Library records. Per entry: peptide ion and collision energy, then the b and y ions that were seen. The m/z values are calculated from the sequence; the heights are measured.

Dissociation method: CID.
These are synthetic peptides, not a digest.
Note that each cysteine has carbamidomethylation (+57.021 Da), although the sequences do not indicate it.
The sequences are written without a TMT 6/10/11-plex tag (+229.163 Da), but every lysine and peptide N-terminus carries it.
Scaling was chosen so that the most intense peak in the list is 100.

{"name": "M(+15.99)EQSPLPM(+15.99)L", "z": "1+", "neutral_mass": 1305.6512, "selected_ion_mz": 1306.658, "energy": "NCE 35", "mz_values": [376.1901, 506.2482, 586.3269, 634.3068, 673.3589, 721.3388, 801.4175, 818.3916, 930.4601, 931.4756, 1028.5284, 1175.5638], "intensity_values": [2, 4, 4, 10, 2, 35, 2, 2, 3, 100, 2, 16], "ann": ["y3", "b2", "y5", "b3", "y6", "b4", "y7", "b5", "y8", "b6", "b7", "b8"]}

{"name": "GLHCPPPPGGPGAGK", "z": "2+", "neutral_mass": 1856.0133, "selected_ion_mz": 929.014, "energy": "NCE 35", "mz_values": [287.1917, 376.2757, 400.2757, 433.2972, 483.7821, 504.3343, 532.3085, 537.3347, 580.8349, 648.8397, 658.4086, 660.8502, 697.3653, 715.4300, 729.3797, 772.4515, 785.9217, 794.4181, 869.5042, 891.4708, 966.5570, 988.5236, 1063.6097, 1142.5978, 1160.6625, 1199.6193, 1320.6931, 1424.7306, 1457.7521], "intensity_values": [2, 2, 10, 4, 3, 2, 5, 21, 10, 1, 11, 1, 62, 8, 2, 10, 1, 8, 16, 4, 37, 3, 24, 8, 100, 5, 12, 2, 4], "ann": ["b1", "y1", "b2", "y2", "y9 2+", "y3", "y10 2+", "b3", "y11 2+", "b11 2+", "y5", "y12 2+", "b4", "y6", "y13 2+", "y7", "y14 2+", "b5", "y8", "b6", "y9", "b7", "y10", "b9", "y11", "b10", "y12", "b13", "y13"]}

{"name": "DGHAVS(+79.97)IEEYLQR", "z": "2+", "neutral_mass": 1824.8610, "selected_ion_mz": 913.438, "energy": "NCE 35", "mz_values": [303.1775, 345.1971, 402.2186, 416.2616, 475.7507, 495.2364, 539.2775, 559.2499, 579.3250, 608.7841, 610.3146, 624.2790, 644.3027, 705.8106, 708.3675, 709.3831, 712.8322, 741.3428, 762.3527, 826.3820, 837.4101, 876.3814, 950.4942, 989.4655, 1117.4926, 1118.5081, 1216.5609, 1247.5507, 1287.5980, 1410.6140, 1424.6570, 1481.6785, 1523.6980, 1651.7566], "intensity_values": [4, 80, 22, 17, 18, 7, 40, 8, 85, 2, 58, 7, 12, 29, 68, 100, 10, 33, 23, 36, 75, 80, 74, 8, 41, 61, 11, 25, 17, 12, 16, 76, 5, 25], "ann": ["y2", "b1", "b2", "y3", "y7 2+", "b7 2+", "b3", "y8 2+", "y4", "y9 2+", "b4", "b9 2+", "y10 2+", "b10 2+", "y5", "b5", "y11 2+", "y12 2+", "b11 2+", "b12 2+", "y6", "b6", "y7", "b7", "y8", "b8", "y9", "b9", "y10", "b10", "y11", "y12", "b11", "b12"]}

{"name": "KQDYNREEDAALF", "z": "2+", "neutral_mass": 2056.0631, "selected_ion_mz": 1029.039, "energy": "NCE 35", "mz_values": [587.4281, 632.3641, 696.8854, 715.4867, 761.4067, 818.9202, 830.5136, 854.4388, 889.9573, 946.4993, 950.4578, 993.5770, 1064.5007, 1107.6199, 1227.5641, 1263.7209, 1342.5909, 1470.6495], "intensity_values": [6, 4, 7, 4, 17, 100, 56, 15, 54, 30, 10, 2, 2, 3, 34, 1, 2, 2], "ann": ["b1", "b6 2+", "b7 2+", "b2", "b8 2+", "b9 2+", "b3", "b10 2+", "b11 2+", "b12 2+", "y8", "b4", "y9", "b5", "y10", "b6", "y11", "y12"]}

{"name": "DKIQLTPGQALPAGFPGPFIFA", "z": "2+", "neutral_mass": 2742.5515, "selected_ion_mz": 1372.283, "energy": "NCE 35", "mz_values": [594.3286, 702.4550, 748.4028, 812.4954, 815.5391, 895.4713, 896.5403, 925.0510, 943.5977, 952.4927, 998.5852, 1056.6818, 1075.6223, 1120.5826, 1157.7294, 1197.6830, 1233.6666, 1254.2250, 1254.7822, 1304.7037, 1311.8037, 1327.7592, 1439.8622, 1510.8993, 1586.8365, 1623.9834, 1687.8843, 1721.0361, 1792.0732, 1849.0947, 1996.1632], "intensity_values": [3, 3, 62, 14, 5, 6, 5, 4, 10, 3, 10, 18, 5, 47, 48, 4, 7, 9, 14, 2, 3, 5, 11, 22, 18, 100, 3, 1, 14, 8, 59], "ann": ["y5", "b2", "y7", "b11 2+", "b3", "y8", "b13 2+", "b14 2+", "b4", "y9", "b15 2+", "b5", "b17 2+", "y11", "b6", "b19 2+", "y12", "b20 2+", "b7", "y13", "b8", "b21 2+", "b9", "b10", "y16", "b11", "y17", "b12", "b13", "b14", "b15"]}

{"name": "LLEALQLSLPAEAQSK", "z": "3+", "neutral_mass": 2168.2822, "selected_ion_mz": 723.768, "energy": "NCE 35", "mz_values": [296.1868, 331.7054, 343.2543, 376.2757, 456.3383, 463.3078, 480.2716, 536.8137, 580.3297, 585.3809, 591.3663, 636.8717, 656.4180, 662.4034, 700.9009, 757.4430, 769.5021, 791.4460, 792.9615, 862.4832, 897.5607, 914.0249, 959.5359, 1010.6448, 1072.6200, 1097.6768, 1159.6520, 1210.7609], "intensity_values": [1, 1, 2, 46, 2, 31, 68, 9, 2, 4, 27, 4, 12, 17, 7, 3, 9, 17, 8, 4, 82, 2, 100, 6, 3, 5, 2, 29], "ann": ["y3 2+", "y4 2+", "b1", "y1", "b2", "y2", "y7 2+", "y8 2+", "y9 2+", "b3", "y3", "y10 2+", "b4", "y4", "y11 2+", "y12 2+", "b5", "y5", "y13 2+", "y6", "b6", "y15 2+", "y7", "b7", "y8", "b8", "y9", "b9"]}

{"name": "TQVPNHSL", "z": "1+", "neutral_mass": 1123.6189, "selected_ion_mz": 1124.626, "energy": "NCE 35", "mz_values": [331.2179, 356.1928, 459.2765, 470.2358, 558.3448, 567.2885, 655.3976, 666.3569, 769.4406, 794.4155, 906.4995, 993.5315], "intensity_values": [3, 1, 45, 1, 100, 14, 2, 7, 18, 3, 53, 39], "ann": ["b1", "y3", "b2", "y4", "b3", "y5", "b4", "y6", "b5", "y7", "b6", "b7"]}

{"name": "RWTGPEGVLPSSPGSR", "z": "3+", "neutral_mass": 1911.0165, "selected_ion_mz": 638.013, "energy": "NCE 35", "mz_values": [262.1510, 286.6790, 337.2028, 344.1747, 365.7135, 386.2713, 400.7167, 414.2399, 416.2252, 478.7612, 503.2572, 507.2719, 543.2829, 556.8062, 572.3506, 590.2892, 591.8093, 613.3481, 620.3200, 661.8746, 670.8439, 673.3983, 687.3420, 705.3906, 730.4198, 748.9066, 763.8835, 797.4330, 800.4261, 825.9437, 827.4725, 869.4597, 899.4945, 956.5160, 1013.5366, 1085.5586, 1112.6050, 1225.6891], "intensity_values": [1, 1, 2, 10, 4, 2, 5, 5, 6, 30, 10, 15, 21, 38, 9, 14, 10, 100, 28, 2, 11, 6, 68, 14, 6, 10, 2, 19, 12, 5, 2, 17, 1, 10, 5, 2, 6, 5], "ann": ["y2", "b2 2+", "b3 2+", "y7 2+", "b4 2+", "b1", "y8 2+", "b5 2+", "y4", "y10 2+", "y5", "b7 2+", "y11 2+", "b8 2+", "b2", "y6", "y12 2+", "b9 2+", "y13 2+", "b10 2+", "y14 2+", "b3", "y7", "b11 2+", "b4", "b12 2+", "y15 2+", "b13 2+", "y8", "b14 2+", "b5", "b15 2+", "y9", "y10", "b7", "y11", "b8", "b9"]}

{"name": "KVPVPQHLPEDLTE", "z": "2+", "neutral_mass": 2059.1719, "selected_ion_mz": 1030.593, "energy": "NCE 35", "mz_values": [477.2191, 541.2617, 587.4281, 622.8976, 679.4396, 686.4965, 687.8486, 703.3145, 727.9660, 783.5493, 792.4873, 816.3986, 850.0008, 882.6177, 906.5428, 953.4575, 957.0667, 979.6705, 1107.7290, 1178.5688, 1244.7880, 1357.8721, 1374.6899, 1473.7584], "intensity_values": [2, 1, 31, 61, 55, 44, 10, 49, 1, 4, 14, 15, 86, 98, 21, 16, 17, 2, 26, 48, 41, 100, 22, 6], "ann": ["y4", "y9 2+", "b1", "b7 2+", "b8 2+", "b2", "y12 2+", "y6", "b9 2+", "b3", "b10 2+", "y7", "b11 2+", "b4", "b12 2+", "y8", "b13 2+", "b5", "b6", "y10", "b7", "b8", "y12", "y13"]}

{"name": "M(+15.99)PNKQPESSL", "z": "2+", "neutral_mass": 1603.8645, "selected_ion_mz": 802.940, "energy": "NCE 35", "mz_values": [377.2056, 532.2613, 537.3125, 585.8389, 588.3013, 614.8404, 650.3602, 660.3199, 693.8762, 737.3922, 945.5592, 1017.5778, 1073.6178, 1131.6207, 1228.6735, 1386.7451], "intensity_values": [25, 28, 32, 2, 2, 15, 56, 4, 27, 29, 7, 9, 30, 2, 100, 6], "ann": ["b1", "y5", "b5 2+", "b6 2+", "b3", "y9 2+", "b7 2+", "y6", "b8 2+", "b9 2+", "b4", "y7", "b5", "y8", "y9", "b8"]}